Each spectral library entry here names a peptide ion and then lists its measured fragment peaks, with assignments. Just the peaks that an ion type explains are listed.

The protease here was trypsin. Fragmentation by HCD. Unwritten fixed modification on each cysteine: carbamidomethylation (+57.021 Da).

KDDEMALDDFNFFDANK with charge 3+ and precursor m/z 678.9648
157.133 120 internal-AL-CO
185.129 71 internal-AL
201.124 82 internal-LD-CO
226.118 145 b2-H2O
229.118 149 internal-LD
231.062 123 internal-DD
234.124 182 internal-FN-CO
235.107 231 internal-DF-CO
244.129 226 b2
261.156 355 y2
262.118 181 internal-FN
263.101 153 internal-DF
300.159 74 internal-ALD
315.168 88 y3-NH3
332.194 372 y3
334.141 71 internal-FDA
344.147 123 internal-LDD
359.156 107 b3
360.106 64 internal-DDE
371.185 62 y6²⁺
410.173 107 internal-FFD
430.197 76 y4-NH3
447.220 501 y4
470.189 80 b4-H2O
488.201 200 b4
594.290 779 y5
601.231 68 b5-H2O
619.239 367 b5
662.281 62 a6
672.265 138 b6-H2O
690.278 999 b6
741.360 619 y6
775.364 74 a7
803.362 362 b7
838.375 216 y7-NH3
855.402 584 y7
918.389 254 b8
985.438 79 y8-NH3
1002.473 94 y8
1015.401 67 b9-H2O
1033.416 844 b9
1100.473 67 y9-NH3
1117.505 91 y9
1180.496 143 b10
1215.494 113 y10-NH3
1232.538 150 y10
1277.505 69 b11-NH3
1294.535 154 b11
Est. probability: 99%

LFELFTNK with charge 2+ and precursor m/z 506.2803
120.081 999 imm(F)
129.103 225 y1-H2O
147.113 135 y1
233.165 698 a2
261.159 349 b2
362.204 204 y3
390.206 94 b3
509.276 148 y4
622.360 205 y5
751.409 447 b6
898.471 217 y7
Est. probability: 99%

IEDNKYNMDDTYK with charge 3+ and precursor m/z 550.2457
215.139 999 a2
230.077 152 internal-DN
243.135 403 b2
245.074 132 internal-ED
310.176 441 y2
411.228 351 y3
526.249 198 y4
589.256 210 y9²⁺
641.274 190 y5
646.285 222 y10²⁺
703.792 215 y11²⁺
704.299 235 y11²⁺ M+1
759.323 240 y12-H2O²⁺
759.815 429 y12-NH3²⁺
772.311 585 y6
886.362 569 y7
887.359 639 y7 M+1
1049.431 968 y8
Est. probability: 99%

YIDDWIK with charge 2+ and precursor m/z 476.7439
129.103 192 y1-H2O
130.087 115 y1-NH3
136.076 999 imm(Y)
147.113 174 y1
159.092 243 imm(W)
242.186 23 y2-H2O
249.160 393 a2
260.197 116 y2
277.158 30 b2
302.114 32 internal-DW
344.147 33 internal-IDD
417.142 148 internal-DDW
446.277 50 y3
530.225 61 internal-IDDW
561.305 71 y4
676.333 327 y5
789.418 134 y6
Est. probability: 99%

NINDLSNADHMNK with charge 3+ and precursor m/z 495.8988
200.140 999 a2
228.135 140 b2
261.158 142 y2
458.701 162 y8²⁺
529.256 134 y4
644.277 159 y5
829.361 152 y7
916.405 320 y8
Est. probability: 99%